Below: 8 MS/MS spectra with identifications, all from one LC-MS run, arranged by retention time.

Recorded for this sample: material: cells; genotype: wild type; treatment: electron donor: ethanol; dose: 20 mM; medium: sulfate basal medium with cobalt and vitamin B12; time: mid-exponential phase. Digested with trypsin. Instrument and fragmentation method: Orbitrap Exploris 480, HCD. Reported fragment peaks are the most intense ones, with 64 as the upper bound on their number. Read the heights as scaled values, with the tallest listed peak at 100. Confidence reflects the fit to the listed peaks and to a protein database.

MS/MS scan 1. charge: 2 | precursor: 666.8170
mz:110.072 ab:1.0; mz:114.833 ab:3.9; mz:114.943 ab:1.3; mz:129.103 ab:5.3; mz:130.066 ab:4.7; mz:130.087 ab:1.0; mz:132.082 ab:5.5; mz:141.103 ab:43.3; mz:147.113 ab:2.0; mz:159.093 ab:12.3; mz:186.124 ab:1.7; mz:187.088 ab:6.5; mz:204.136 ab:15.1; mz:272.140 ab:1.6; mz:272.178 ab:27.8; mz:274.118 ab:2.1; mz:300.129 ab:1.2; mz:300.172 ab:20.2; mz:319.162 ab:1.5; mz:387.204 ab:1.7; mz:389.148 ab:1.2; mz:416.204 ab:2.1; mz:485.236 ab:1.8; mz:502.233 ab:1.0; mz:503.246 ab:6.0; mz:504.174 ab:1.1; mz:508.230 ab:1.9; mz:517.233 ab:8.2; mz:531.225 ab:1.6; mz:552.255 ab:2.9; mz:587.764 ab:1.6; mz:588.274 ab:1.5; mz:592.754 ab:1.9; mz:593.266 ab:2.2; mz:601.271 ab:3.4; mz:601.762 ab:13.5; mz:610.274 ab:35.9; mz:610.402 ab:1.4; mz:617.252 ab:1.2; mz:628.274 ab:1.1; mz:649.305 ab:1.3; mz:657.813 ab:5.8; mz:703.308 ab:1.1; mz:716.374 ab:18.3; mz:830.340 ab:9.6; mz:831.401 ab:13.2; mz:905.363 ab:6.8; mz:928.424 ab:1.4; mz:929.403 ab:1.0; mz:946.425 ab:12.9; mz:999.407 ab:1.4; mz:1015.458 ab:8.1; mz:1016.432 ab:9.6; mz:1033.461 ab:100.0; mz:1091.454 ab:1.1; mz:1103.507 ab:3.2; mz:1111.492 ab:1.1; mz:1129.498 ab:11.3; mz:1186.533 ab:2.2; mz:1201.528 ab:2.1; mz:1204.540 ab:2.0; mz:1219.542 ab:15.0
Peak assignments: 1033.461 -> y(10), 610.274 -> y(11)^2, 272.178 -> a(2), 300.172 -> b(2), 716.374 -> y(7), 204.136 -> y(2), 1219.542 -> y(11), 601.762 -> y(11)-17^2, 831.401 -> y(8), 946.425 -> y(9), 159.093 -> immonium W, 1129.498 -> b(10), 1016.432 -> y(10)-17, 517.233 -> y(10)^2, 1015.458 -> y(10)-18, 503.246 -> y(5), 657.813 -> precursor-18^2, 129.103 -> y(1)-18, 601.271 -> y(11)-18^2, 274.118 -> internal-WS, 416.204 -> y(8)^2, 1201.528 -> y(11)-18, 147.113 -> y(1), 508.230 -> y(10)-18^2, 485.236 -> y(5)-18, 186.124 -> y(2)-18, 387.204 -> b(3), 319.162 -> y(3), 928.424 -> y(9)-18, 389.148 -> internal-WSD, 504.174 -> internal-WSDD, 1111.492 -> b(10)-18, 502.233 -> b(4), 130.087 -> y(1)-17, 929.403 -> y(9)-17
Assignment: IWSDDGRPSDGK (confidence 99%)
Theoretical neutral mass: 1331.6106 Da
Mass error: +6.6 ppm
Observed mass: 1331.619 Da

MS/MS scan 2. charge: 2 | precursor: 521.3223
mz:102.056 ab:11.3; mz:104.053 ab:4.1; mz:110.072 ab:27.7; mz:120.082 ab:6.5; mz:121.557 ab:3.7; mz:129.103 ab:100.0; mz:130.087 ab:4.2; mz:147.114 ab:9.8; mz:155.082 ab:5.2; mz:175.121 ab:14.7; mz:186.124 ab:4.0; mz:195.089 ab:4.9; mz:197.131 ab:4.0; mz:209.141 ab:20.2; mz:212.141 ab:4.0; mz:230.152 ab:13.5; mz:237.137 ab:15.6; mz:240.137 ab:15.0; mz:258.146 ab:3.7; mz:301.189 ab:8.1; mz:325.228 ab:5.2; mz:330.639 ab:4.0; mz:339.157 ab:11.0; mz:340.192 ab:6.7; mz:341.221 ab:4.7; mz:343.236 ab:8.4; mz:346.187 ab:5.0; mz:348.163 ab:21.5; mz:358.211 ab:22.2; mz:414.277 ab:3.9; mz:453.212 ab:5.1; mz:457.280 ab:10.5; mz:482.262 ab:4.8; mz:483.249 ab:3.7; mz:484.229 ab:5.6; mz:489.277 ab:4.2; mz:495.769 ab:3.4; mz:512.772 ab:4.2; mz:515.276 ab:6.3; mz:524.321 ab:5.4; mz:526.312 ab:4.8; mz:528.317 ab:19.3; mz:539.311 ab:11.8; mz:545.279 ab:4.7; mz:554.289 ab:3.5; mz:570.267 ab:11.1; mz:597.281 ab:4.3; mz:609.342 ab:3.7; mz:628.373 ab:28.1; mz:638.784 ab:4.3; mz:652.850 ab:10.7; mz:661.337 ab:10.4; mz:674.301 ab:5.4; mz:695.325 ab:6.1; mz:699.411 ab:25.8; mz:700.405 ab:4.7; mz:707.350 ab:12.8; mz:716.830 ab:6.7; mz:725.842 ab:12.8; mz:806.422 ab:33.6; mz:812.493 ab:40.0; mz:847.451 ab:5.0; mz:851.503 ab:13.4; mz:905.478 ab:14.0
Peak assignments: 129.103 -> y(1)-18, 812.493 -> y(8), 628.373 -> y(6), 699.411 -> y(7), 230.152 -> b(2), 102.056 -> immonium E, 147.114 -> y(1), 343.236 -> b(3), 325.228 -> b(3)-18, 130.087 -> y(1)-17, 212.141 -> b(2)-18, 414.277 -> b(4)
Assignment: TKLAPELAAK (confidence 90%)
Theoretical neutral mass: 1040.6230 Da
Mass error: +6.8 ppm
Observed mass: 1040.630 Da

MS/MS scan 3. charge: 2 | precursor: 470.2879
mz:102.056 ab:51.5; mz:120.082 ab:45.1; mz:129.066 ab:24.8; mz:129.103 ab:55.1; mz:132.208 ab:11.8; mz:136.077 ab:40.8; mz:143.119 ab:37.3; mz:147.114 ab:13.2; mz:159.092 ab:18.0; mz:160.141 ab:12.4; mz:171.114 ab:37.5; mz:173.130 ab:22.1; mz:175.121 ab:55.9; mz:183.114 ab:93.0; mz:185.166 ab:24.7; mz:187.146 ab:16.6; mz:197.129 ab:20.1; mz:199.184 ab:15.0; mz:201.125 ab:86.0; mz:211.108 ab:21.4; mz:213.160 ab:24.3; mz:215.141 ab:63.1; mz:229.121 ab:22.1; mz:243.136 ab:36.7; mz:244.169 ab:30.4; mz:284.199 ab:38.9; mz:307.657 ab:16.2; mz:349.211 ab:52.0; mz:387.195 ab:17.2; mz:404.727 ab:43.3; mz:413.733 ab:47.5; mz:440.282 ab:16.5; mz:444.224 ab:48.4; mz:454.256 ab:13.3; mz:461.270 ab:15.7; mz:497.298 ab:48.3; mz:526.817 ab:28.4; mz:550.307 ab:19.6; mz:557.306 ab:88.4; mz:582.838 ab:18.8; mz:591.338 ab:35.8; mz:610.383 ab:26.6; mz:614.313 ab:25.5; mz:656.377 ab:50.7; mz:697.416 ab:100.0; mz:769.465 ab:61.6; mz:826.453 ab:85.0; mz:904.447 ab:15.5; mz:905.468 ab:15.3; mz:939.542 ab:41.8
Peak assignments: 557.306 -> y(5), 769.465 -> y(7), 175.121 -> y(1), 656.377 -> y(6), 444.224 -> y(4), 284.199 -> b(3), 171.114 -> b(2), 143.119 -> a(2), 387.195 -> y(3)
Assignment: AVLVLGPDR (confidence 99%)
Theoretical neutral mass: 938.5549 Da
Mass error: +6.7 ppm
Observed mass: 938.561 Da
Looks chimeric with: EVEILESLGHKR [z=3] - 229.121 -> b(2), 497.298 -> y(4), 610.383 -> y(5), 697.416 -> y(6), 939.542 -> y(8)

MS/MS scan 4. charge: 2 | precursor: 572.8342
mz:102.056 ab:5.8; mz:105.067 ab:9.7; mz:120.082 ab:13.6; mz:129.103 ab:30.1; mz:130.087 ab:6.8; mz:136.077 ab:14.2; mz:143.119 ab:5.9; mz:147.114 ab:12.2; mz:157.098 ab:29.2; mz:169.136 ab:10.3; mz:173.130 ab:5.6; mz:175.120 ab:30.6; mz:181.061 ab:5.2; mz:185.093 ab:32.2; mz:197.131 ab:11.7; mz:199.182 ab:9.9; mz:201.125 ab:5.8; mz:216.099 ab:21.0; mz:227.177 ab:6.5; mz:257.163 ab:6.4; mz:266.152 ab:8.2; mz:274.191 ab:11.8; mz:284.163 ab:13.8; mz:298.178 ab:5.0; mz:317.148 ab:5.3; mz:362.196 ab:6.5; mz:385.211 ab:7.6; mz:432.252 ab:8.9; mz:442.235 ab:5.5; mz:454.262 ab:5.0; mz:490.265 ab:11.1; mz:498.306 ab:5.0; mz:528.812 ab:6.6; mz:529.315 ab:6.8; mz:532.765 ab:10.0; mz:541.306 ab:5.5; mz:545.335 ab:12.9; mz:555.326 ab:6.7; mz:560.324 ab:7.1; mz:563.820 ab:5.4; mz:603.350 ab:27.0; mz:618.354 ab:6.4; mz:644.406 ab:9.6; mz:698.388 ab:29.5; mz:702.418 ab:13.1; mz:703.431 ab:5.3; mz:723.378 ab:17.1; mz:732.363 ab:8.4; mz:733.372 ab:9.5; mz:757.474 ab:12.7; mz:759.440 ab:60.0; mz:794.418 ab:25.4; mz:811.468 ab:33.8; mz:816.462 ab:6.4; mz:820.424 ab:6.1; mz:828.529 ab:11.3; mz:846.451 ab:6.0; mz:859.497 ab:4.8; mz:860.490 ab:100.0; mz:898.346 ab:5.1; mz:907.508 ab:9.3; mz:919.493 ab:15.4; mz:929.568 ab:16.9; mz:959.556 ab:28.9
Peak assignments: 129.103 -> y(1)-18, 216.099 -> b(2), 929.568 -> y(9), 545.335 -> y(5), 757.474 -> y(7), 147.114 -> y(1), 828.529 -> y(8), 644.406 -> y(6), 432.252 -> y(4), 130.087 -> y(1)-17, 529.315 -> y(10)^2, 102.056 -> immonium E, 563.820 -> precursor-18^2, 317.148 -> b(3)
Assignment: SQTALVLGEVK (confidence 90%)
Theoretical neutral mass: 1143.6499 Da
Mass error: +3.4 ppm
Observed mass: 1143.654 Da
Looks chimeric with: SPVTGVISEVR [z=2] - 175.120 -> y(1), 185.093 -> b(2), 274.191 -> y(2), 284.163 -> b(3), 385.211 -> b(4), 442.235 -> b(5), 490.265 -> y(4), 541.306 -> b(6), 603.350 -> y(5), 702.418 -> y(6), 759.440 -> y(7), 860.490 -> y(8), 959.556 -> y(9)

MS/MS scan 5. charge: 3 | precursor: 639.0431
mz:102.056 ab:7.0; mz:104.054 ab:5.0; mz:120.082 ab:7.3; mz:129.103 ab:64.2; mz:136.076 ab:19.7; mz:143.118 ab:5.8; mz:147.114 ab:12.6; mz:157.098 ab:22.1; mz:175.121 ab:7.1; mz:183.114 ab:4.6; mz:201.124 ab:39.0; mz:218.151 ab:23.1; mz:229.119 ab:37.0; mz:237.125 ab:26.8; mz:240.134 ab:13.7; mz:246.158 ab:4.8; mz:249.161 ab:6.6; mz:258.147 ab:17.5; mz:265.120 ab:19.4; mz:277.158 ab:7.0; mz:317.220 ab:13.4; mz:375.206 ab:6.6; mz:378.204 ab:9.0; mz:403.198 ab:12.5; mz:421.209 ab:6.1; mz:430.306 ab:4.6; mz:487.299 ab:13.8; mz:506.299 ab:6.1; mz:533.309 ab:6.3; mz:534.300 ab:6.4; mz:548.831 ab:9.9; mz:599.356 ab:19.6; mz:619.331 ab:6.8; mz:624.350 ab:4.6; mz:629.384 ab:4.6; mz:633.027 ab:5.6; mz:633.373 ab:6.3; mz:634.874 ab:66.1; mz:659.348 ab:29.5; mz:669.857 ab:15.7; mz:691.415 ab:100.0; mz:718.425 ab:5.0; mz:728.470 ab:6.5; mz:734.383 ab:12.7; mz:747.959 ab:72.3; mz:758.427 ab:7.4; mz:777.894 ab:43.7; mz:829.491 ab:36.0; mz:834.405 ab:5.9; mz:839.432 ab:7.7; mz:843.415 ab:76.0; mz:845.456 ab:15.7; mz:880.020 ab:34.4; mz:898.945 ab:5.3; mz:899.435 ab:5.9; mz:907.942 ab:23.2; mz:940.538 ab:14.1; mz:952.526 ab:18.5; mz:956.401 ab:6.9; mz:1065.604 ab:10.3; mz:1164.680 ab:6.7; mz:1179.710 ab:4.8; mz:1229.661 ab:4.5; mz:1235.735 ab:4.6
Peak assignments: 691.415 -> y(14)^2, 747.959 -> y(15)^2, 634.874 -> y(13)^2, 129.103 -> a(2), 201.124 -> y(2)-17, 829.491 -> y(16)^2, 880.020 -> y(17)^2, 237.125 -> internal-TY-28, 218.151 -> y(2), 157.098 -> b(2), 136.076 -> immonium Y, 599.356 -> y(12)^2, 265.120 -> internal-TY, 258.147 -> b(3), 240.134 -> b(3)-18, 317.220 -> y(3), 147.114 -> y(1), 403.198 -> b(4)-18, 548.831 -> y(11)^2, 378.204 -> internal-TYL, 277.158 -> internal-YL, 249.161 -> internal-YL-28, 728.470 -> y(8), 534.300 -> b(5), 633.373 -> precursor-17^3, 506.299 -> a(5), 421.209 -> b(4), 718.425 -> b(7), 430.306 -> y(4)
Assignment: GVTYLLATRPDVAGAIVAK (confidence 99%)
Theoretical neutral mass: 1914.0938 Da
Mass error: +7.1 ppm
Observed mass: 1914.107 Da

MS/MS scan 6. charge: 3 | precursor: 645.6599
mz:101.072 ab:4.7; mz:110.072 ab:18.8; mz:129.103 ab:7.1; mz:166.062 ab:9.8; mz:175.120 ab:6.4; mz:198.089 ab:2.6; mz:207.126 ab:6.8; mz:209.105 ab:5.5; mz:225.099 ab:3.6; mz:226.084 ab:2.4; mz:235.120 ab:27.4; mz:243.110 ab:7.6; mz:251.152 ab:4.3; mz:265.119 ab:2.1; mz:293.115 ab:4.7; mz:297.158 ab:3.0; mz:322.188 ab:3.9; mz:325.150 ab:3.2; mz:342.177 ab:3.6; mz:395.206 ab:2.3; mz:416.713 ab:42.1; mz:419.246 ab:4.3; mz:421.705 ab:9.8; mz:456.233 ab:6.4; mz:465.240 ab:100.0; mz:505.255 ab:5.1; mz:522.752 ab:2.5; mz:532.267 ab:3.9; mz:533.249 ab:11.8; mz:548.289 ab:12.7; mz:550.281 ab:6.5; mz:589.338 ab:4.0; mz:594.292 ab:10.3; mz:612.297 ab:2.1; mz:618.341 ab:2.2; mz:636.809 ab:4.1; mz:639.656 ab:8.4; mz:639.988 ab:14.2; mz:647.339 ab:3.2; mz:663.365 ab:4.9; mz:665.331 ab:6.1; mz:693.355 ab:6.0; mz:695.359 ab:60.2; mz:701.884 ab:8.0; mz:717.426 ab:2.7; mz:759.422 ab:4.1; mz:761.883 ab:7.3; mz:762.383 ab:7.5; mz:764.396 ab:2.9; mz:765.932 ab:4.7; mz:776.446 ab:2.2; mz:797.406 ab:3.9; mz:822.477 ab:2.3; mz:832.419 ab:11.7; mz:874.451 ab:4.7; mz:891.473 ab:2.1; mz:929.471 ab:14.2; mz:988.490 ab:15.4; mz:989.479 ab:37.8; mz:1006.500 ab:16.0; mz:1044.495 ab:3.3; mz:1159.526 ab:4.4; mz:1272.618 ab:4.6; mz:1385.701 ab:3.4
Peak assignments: 465.240 -> y(7)^2, 695.359 -> y(5), 416.713 -> y(6)^2, 989.479 -> b(9)-17, 235.120 -> internal-PH, 110.072 -> immonium H, 1006.500 -> b(9), 988.490 -> b(9)-18, 929.471 -> y(7), 639.988 -> precursor-17^3, 548.289 -> y(4), 533.249 -> b(5)-17, 832.419 -> y(6), 639.656 -> precursor-18^3, 243.110 -> b(2), 762.383 -> y(12)^2 M+1, 761.883 -> y(12)^2, 207.126 -> internal-PH-28, 550.281 -> b(5), 456.233 -> y(7)-18^2, 175.120 -> y(1), 693.355 -> y(11)^2, 209.105 -> internal-AH, 663.365 -> b(6), 101.072 -> a(1), 874.451 -> b(8)-17, 1272.618 -> y(10), 1159.526 -> y(9), 251.152 -> internal-HL, 419.246 -> y(3), 759.422 -> b(7)-17, 636.809 -> y(10)^2, 322.188 -> internal-AHL, 532.267 -> b(5)-18, 797.406 -> y(13)^2, 225.099 -> b(2)-18, 342.177 -> b(3), 1385.701 -> y(11), 1044.495 -> y(8), 325.150 -> b(3)-17, 522.752 -> y(8)^2, 226.084 -> b(2)-17, 395.206 -> b(4)-18, 776.446 -> b(7), 891.473 -> b(8), 612.297 -> b(11)-17^2
Assignment: QNVAHLLDDPHFELMR (confidence 99%)
Theoretical neutral mass: 1933.9469 Da
Mass error: +5.7 ppm
Observed mass: 1933.958 Da

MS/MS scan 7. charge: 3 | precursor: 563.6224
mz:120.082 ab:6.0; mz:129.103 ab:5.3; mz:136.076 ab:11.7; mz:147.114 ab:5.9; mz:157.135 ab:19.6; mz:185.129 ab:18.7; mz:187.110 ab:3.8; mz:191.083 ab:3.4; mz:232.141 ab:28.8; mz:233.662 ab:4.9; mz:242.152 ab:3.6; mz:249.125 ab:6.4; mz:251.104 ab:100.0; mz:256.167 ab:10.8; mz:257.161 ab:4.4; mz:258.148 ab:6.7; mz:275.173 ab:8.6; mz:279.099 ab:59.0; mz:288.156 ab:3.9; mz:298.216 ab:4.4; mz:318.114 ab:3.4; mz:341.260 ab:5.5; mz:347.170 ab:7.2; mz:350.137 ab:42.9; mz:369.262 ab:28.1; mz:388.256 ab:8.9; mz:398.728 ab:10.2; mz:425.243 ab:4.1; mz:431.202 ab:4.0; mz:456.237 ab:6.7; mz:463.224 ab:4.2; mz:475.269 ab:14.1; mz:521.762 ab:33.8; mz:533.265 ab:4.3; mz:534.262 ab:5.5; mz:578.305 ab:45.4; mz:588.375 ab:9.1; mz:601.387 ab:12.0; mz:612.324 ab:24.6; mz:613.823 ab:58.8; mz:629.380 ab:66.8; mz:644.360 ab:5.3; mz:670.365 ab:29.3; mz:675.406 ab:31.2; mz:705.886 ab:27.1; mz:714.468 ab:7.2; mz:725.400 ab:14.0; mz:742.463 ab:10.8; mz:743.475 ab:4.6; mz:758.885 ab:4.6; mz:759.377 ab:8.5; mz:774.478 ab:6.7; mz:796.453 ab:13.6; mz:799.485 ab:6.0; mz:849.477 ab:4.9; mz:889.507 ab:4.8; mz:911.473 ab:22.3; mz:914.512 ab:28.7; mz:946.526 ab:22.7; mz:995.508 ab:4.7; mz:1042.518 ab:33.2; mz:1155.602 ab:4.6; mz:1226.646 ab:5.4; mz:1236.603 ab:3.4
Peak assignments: 251.104 -> a(2), 279.099 -> b(2), 613.823 -> y(11)^2, 578.305 -> y(10)^2, 350.137 -> b(3), 521.762 -> y(9)^2, 1042.518 -> y(9), 670.365 -> y(12)^2, 232.141 -> y(2), 705.886 -> y(13)^2, 612.324 -> y(5), 911.473 -> y(8), 157.135 -> internal-AL-28, 185.129 -> internal-AL, 475.269 -> y(4), 796.453 -> y(7), 136.076 -> immonium Y, 256.167 -> internal-ALA, 398.728 -> y(7)^2, 347.170 -> y(3), 456.237 -> y(8)^2, 534.262 -> b(5), 1226.646 -> y(11), 1155.602 -> y(10), 298.216 -> internal-LAI, 463.224 -> b(4), 431.202 -> internal-AIMD, 318.114 -> internal-MDA
Assignment: DYALAIMDALHKDGR (confidence 99%)
Theoretical neutral mass: 1687.8352 Da
Mass error: +6.0 ppm
Observed mass: 1687.845 Da
Looks chimeric with: RLVPYLGDVSSIIQK [z=3] - 147.114 -> y(1), 275.173 -> y(2), 369.262 -> b(3), 388.256 -> y(3), 588.375 -> y(5), 629.380 -> b(5), 675.406 -> y(6), 742.463 -> b(6), 774.478 -> y(7), 799.485 -> b(7), 889.507 -> y(8), 914.512 -> b(8), 946.526 -> y(9)

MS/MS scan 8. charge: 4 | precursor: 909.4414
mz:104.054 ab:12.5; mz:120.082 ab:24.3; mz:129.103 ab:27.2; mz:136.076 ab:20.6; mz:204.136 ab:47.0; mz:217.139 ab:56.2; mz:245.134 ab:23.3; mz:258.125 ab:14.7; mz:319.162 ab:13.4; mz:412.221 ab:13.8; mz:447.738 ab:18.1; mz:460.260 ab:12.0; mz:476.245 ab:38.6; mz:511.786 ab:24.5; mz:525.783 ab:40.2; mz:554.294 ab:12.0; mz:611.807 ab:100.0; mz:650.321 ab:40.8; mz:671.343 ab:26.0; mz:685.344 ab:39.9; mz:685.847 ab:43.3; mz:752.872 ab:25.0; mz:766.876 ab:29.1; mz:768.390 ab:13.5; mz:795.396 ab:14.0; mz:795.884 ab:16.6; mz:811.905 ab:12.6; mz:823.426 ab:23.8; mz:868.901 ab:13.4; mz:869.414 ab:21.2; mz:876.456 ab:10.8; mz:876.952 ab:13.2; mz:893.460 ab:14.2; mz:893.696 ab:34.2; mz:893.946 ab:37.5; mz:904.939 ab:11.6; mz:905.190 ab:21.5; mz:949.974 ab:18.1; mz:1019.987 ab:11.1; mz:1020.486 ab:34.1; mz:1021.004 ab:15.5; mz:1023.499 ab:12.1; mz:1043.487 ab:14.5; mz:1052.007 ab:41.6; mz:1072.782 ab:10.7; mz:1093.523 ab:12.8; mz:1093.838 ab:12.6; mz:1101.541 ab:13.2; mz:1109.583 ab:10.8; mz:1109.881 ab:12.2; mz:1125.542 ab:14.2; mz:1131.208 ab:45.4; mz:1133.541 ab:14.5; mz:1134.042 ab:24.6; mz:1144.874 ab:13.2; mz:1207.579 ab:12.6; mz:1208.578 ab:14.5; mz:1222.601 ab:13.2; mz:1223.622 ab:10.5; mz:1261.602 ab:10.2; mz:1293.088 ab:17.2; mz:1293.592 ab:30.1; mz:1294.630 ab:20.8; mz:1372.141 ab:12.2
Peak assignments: 611.807 -> b(12)^2, 217.139 -> a(2), 204.136 -> y(2), 685.847 -> b(13)^2 M+1, 1052.007 -> y(18)^2, 650.321 -> y(6), 525.783 -> b(10)^2, 685.344 -> b(13)^2, 476.245 -> b(9)^2, 1293.592 -> y(22)^2 M+1, 766.876 -> b(14)^2, 129.103 -> y(1)-18, 1134.042 -> y(19)^2 M+1, 120.082 -> immonium F, 823.426 -> b(7), 245.134 -> b(2), 905.190 -> precursor-17^4, 136.076 -> immonium Y, 949.974 -> y(16)^2, 447.738 -> b(8)^2, 1293.088 -> y(22)^2, 1043.487 -> y(18)-17^2, 1133.541 -> y(19)^2, 795.396 -> b(15)^2, 412.221 -> b(7)^2, 868.901 -> b(16)^2, 319.162 -> y(3), 1222.601 -> b(12), 1101.541 -> y(19)-64^2, 811.905 -> y(14)^2, 104.054 -> immonium M, 1023.499 -> y(17)^2, 460.260 -> y(8)^2, 554.294 -> b(11)^2, 904.939 -> precursor-18^4, 876.456 -> b(8)-18
Assignment: MIIGRDHAGVGDFYGM[+15.9949]FEAQEIFDRIPYADGK (confidence 99%)
Theoretical neutral mass: 3633.7021 Da
Mass error: +9.5 ppm
Observed mass: 3633.736 Da